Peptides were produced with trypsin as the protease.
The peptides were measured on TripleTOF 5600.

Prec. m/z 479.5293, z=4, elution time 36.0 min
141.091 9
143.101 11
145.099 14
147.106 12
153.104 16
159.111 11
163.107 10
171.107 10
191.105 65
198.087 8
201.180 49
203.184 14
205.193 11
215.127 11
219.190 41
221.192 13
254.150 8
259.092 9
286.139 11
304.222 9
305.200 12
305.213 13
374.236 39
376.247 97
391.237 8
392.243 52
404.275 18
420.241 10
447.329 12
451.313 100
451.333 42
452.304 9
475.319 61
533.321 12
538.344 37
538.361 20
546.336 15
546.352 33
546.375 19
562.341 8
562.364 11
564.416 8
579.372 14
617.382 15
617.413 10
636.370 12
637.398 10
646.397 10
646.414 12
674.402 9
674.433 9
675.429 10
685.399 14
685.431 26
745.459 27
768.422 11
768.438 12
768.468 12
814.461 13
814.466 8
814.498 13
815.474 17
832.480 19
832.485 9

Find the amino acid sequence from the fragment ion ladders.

The precursor appears at m/z 479.5293 with charge 4+; its neutral mass is 1914.088 Da.

y series read C-terminus first; origin at water plus a proton (19.018):
y1 451.313: +432.295 = K(+304.21)
y2 538.344: +87.031 = S
y3 685.431: +147.087 = F
What remains between the final y ion and the whole peptide (MH+)? 1229.66 = an open gap

b series, N-terminal end first, starting from the mass of a proton (1.007):
b1 376.247: +375.240 = A with the terminal +304.21
b2 475.319: +99.072 = V
b3 546.352: +71.033 = A
b4 617.382: +71.030 = A
b5 674.402: +57.020 = G
b6 745.459: +71.057 = A
b7 832.485: +87.026 = S

From b 832.485, y 685.431 and the neutral mass: 398.19 = an open gap

From these steps alone: (+304.21)-AVAAGAS(398.19 Da)FSK(+304.21).

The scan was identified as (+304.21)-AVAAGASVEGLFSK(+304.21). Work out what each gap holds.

VEGL accounts for the 398.19 gap (calc. 398.217).
Whole peptide: calculated 1914.104 Da, measured 1914.088.

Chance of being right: 0.99
Annotated peaks: y1 451.31 | y2 538.34 | y3 685.43 | b1 376.25 | b2 475.32 | b3 546.35 | b4 617.38 | b5 674.40 | b6 745.46 | b7 832.49 | y4-NH3^2 391.24 | y7-H2O^2 533.32 | b7-H2O 814.47 | a2 447.33 | a5 646.41 | internal VEG 286.14 | tag ion 305.21